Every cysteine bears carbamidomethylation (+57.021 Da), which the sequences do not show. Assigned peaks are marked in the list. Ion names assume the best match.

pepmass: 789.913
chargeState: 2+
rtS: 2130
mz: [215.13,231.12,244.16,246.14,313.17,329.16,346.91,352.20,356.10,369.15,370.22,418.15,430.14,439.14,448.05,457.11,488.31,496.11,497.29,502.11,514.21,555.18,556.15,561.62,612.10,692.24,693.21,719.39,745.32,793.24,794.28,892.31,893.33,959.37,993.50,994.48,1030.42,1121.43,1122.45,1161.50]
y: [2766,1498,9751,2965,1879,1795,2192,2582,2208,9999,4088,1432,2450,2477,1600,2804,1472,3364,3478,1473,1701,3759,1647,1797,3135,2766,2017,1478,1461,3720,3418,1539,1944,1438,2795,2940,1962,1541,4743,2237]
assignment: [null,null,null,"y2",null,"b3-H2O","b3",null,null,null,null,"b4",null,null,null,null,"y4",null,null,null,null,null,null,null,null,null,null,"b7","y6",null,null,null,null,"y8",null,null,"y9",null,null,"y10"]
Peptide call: KAFAMAVDQEEIVK (probable)
Elemental formula: C70H115N17O22S
Calculated monoisotopic mass: 1577.8123 Da
Share of listed intensity explained: 17%
Bond coverage: 8 of 13
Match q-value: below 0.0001
Protein: Dipeptide-binding protein DppE (dppE, P26906)
Organism: Bacillus subtilis
Precursor neutral mass: 1577.811 Da
Order not shown by the fragments: K1-F3, Q9-E10, E11-I12, V13-K14

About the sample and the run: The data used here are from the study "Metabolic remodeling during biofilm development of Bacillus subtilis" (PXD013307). Organism of origin: Bacillus subtilis subsp. subtilis NCIB 3610 = ATCC 6051 = DSM 10. Experimental condition: strain: NCIB 3610; material: pellicle biofilm cells; time: 28 h. Digested with trypsin. Precursors were fragmented using HCD. Fragment m/z values are accurate only to about 0.5.